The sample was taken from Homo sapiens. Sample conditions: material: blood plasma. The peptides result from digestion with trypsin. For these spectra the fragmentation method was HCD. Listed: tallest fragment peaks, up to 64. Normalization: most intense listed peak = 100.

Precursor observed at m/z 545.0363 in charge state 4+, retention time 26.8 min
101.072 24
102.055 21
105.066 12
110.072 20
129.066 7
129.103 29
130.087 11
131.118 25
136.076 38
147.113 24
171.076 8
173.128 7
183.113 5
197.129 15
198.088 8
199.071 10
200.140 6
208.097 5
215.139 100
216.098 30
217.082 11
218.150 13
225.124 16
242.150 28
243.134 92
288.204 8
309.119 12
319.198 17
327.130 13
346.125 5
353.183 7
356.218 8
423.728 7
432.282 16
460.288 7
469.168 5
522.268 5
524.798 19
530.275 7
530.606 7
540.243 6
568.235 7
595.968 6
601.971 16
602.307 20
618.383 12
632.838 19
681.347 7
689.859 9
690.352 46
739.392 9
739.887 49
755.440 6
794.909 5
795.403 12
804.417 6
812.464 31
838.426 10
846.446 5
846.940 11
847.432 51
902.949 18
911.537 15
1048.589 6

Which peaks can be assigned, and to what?
147.113 [y(1)] | 218.150 [y(2)] | 319.198 [y(3)] | 432.282 [y(4)] | 618.383 [y(6)] | 755.440 [y(7)] | 812.464 [y(8)] | 911.537 [y(9)] | 1048.589 [y(10)] | 524.798 [y(10)++] | 632.838 [y(12)++] | 690.352 [y(13)++] | 739.887 [y(14)++] | 847.432 [y(16)++] | 243.134 [b(2)] | 356.218 [b(3)] | 129.103 [y(1)-H2O] | 130.087 [y(1)-NH3] | 200.140 [y(2)-H2O] | 794.909 [y(15)-H2O++] | 795.403 [y(15)-NH3++] | 838.426 [y(16)-H2O++] | 902.949 [y(17)-NH3++] | 225.124 [b(2)-H2O] | 215.139 [a(2)] | 198.088 [internal QS-H2O] | 199.071 [internal SQ(+0.98)-H2O] | 216.098 [internal QS] | 217.082 [internal SQ(+0.98)] | 242.150 [internal IQ] | 469.168 [internal DSQ(+0.98)H] | 101.072 [immonium Q] | 102.055 [immonium E] | 110.072 [immonium H]

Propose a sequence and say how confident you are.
{"LEIQSQVDSQ(+0.98)HVGHSVLTAK": 0.95}

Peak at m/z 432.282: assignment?
The peak at m/z 432.282 comes from y(4), that is, the last 4 residues (LTAK), charge 1+.